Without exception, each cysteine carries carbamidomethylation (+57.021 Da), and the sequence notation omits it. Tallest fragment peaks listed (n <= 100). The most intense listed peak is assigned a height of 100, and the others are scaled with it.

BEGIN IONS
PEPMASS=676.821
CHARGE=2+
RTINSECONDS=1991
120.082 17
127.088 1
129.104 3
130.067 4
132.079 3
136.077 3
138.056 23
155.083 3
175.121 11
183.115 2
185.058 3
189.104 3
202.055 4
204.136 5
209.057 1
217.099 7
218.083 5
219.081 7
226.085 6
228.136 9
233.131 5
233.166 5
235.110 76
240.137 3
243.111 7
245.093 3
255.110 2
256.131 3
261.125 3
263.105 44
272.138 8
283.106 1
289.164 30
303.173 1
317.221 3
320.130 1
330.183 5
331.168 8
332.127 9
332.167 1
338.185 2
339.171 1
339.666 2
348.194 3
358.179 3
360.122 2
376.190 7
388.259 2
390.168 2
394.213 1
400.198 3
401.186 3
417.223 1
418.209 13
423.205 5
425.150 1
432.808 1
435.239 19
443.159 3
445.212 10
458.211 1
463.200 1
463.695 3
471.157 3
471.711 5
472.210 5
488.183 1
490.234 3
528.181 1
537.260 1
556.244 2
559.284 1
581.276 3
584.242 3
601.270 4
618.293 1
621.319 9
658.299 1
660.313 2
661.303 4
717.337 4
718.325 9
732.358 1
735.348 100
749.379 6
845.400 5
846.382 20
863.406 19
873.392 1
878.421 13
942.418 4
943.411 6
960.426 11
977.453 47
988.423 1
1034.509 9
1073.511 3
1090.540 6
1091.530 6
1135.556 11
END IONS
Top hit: N(+0.98)FINQGPYENR (high, 99%)
Modifications: deamidation on N1
Elemental formula: C59H85N17O20
Theoretical neutral mass: 1351.6157 Da
Matched intensity: 66%
Bonds covered: 9 of 10
Protein match: V-type proton ATPase subunit B, kidney isoform (ATP6V1B1, P15313)
Position in protein: 455-465
Taxon: Homo sapiens
Measured neutral mass: 1351.627 Da
Order not fixed by the main ion series: N1-F2
Peak assignments: 175.121 is y1 +R, 289.164 is y2 +N, 418.209 is y3 +E, 581.276 is y4 +Y, 339.666 is y5^2 +P, 735.348 is y6 +G, 863.406 is y7 +Q, 977.453 is y8 +N, 1090.540 is y9 +I, 263.105 is b2 +N(+0.98)F, 376.190 is b3 +I, 490.234 is b4 +N, 618.293 is b5 +Q, 272.138 is y2-NH3, 400.198 is y3-H2O, 401.186 is y3-NH3, 660.313 is y5-H2O, 661.303 is y5-NH3, 717.337 is y6-H2O, 718.325 is y6-NH3, 845.400 is y7-H2O, 846.382 is y7-NH3, 423.205 is y7-H2O^2, 960.426 is y8-NH3, 1073.511 is y9-NH3, 537.260 is y9-NH3^2, 245.093 is b2-H2O, 358.179 is b3-H2O, 601.270 is b5-NH3, 235.110 is a2, 348.194 is a3, 127.088 is internal-GP-CO, 155.083 is internal-GP, 228.136 is internal-IN, 233.131 is internal-PY-CO, 243.111 is internal-NQ, 261.125 is internal-PY, 390.168 is internal-PYE, 120.082 is Imm-F, 136.077 is Imm-Y

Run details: Sample origin: Homo sapiens. The proteins underwent trypsin digestion. Fragmentation: HCD.